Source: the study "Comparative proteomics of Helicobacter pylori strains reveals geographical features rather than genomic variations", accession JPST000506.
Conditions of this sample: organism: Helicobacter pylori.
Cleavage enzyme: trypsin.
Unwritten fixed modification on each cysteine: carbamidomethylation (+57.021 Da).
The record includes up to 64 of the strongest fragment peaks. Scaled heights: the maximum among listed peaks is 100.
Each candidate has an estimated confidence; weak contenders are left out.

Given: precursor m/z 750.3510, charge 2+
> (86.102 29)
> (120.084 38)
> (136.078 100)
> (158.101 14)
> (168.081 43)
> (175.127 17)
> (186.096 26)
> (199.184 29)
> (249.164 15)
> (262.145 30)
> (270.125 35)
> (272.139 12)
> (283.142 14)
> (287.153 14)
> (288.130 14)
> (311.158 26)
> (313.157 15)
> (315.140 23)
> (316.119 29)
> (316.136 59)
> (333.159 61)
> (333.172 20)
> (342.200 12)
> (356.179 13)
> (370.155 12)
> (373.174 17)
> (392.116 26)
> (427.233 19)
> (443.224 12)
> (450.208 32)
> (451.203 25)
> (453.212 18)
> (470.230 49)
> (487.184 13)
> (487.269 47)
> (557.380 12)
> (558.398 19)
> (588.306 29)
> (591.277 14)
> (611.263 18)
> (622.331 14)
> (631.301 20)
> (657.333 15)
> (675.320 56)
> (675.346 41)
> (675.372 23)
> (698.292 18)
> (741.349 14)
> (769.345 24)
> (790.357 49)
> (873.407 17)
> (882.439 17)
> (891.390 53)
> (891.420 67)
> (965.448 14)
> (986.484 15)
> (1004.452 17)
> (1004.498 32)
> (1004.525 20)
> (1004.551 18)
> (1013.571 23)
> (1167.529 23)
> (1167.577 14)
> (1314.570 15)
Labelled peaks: Y immonium 136.078, y8 891.420, b3 333.159, b3-NH3 316.136, y7 790.357, y4-NH3 470.230, y4 487.269, b2-H2O 168.081, y6 675.346, y9 1004.498, y5 588.306, b3-H2O 315.140, y3-NH3 373.174, y8-H2O 873.407, y6-H2O 657.333, int(PTN) 313.157, y9-H2O 986.484, precursor-H2O^2 741.349, y10 1167.577, b5-H2O 591.277, y2-NH3 272.139
Match: QGFYLTDSTPTNR
ID confidence: firm
Also possible: none found
PTMs: none; Elemental formula: C65H98N18O23; Precursor mass error: -11.8 ppm; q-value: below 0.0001; Measured neutral mass: 1498.687 Da; Stretches of unproven order: Q1-F3, P10-R13
Another precursor seems to contribute: LIDEM(+15.99)IASGYEDK, 2+, precursor 750.35. Ions: y2 262.145, b3 342.200, y5 611.263, y6 698.292, y7 769.345